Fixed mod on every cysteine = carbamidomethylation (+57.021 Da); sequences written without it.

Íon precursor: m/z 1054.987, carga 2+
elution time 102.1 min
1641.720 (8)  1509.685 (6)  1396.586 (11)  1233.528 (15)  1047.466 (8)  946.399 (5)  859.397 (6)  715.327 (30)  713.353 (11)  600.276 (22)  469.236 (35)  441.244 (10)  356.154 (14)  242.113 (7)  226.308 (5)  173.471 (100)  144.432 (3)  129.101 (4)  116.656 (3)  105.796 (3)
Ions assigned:
mz,ion
715.327,y5+
859.397,y7+
946.399,y8+
1047.466,y9+
1233.528,y10+
1396.586,y11+
1509.685,y12+
242.113,b2+
356.154,b3+
469.236,b4+
600.276,b5+
713.353,b6+
441.244,a4+
Potential peptides:
- [+42.0106]-AQNIMLYWTSGSPPCWR (confidence 0.99)
PTMs: acetylation on the N-terminus; Calculated mass: 2107.9608 Da; Matched intensity: 59%; Backbone bonds with an ion: 10 of 16; Precursor neutral mass: 2107.959 Da; Order not fixed by the main ion series: A1-Q2, G11-S12, P13-R17

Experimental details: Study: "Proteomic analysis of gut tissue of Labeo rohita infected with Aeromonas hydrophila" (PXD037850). Species sampled: Labeo rohita. Sample conditions: material: intestine tissue; treatment: vehicle (PBS injection); time: 48 hours post infection. Proteins were proteolysed with trypsin. The fragmentation method was HCD, and the measurements were made on Orbitrap Fusion.